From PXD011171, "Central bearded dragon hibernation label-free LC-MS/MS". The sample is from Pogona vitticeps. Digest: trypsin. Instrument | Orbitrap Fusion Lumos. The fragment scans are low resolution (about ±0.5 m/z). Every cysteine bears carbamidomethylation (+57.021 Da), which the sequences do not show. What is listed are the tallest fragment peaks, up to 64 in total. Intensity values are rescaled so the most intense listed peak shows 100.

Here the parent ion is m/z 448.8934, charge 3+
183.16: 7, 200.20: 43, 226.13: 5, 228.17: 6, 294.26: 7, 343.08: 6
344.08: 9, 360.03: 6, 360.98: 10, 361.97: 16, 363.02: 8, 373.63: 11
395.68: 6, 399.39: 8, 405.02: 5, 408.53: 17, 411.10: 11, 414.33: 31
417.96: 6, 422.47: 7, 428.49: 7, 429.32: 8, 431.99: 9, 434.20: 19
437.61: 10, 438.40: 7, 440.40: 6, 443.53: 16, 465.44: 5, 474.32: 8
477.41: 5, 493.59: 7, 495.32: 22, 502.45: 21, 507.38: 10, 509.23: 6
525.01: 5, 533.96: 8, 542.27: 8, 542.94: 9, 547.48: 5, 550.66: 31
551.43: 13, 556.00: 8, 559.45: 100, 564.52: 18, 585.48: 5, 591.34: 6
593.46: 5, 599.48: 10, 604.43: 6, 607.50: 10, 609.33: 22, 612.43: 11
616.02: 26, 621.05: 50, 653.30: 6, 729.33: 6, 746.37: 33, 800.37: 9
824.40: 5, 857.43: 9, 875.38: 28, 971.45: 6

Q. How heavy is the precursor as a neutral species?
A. 1343.658 Da, i.e. (m/z − 1.00728) × 3.

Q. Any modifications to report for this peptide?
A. No modifications to list.

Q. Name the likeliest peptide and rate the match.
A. NINKEHNSNFK
How sure: 99%

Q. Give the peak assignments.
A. 200.20 = a(2), 228.17 = b(2), 294.26 = y(2), 373.63 = y(6)²⁺ or y(9)³⁺, 411.10 = y(10)³⁺, 495.32 = y(4), 502.45 = y(8)²⁺, 559.45 = y(9)²⁺, 609.33 = y(5), 616.02 = y(10)²⁺, 729.33 = y(6)-NH3, 746.37 = y(6), 857.43 = y(7)-H2O, 875.38 = y(7)

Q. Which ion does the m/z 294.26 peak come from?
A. Assignment for m/z 294.26: y(2), i.e. the last 2 residues (FK), charge 1+.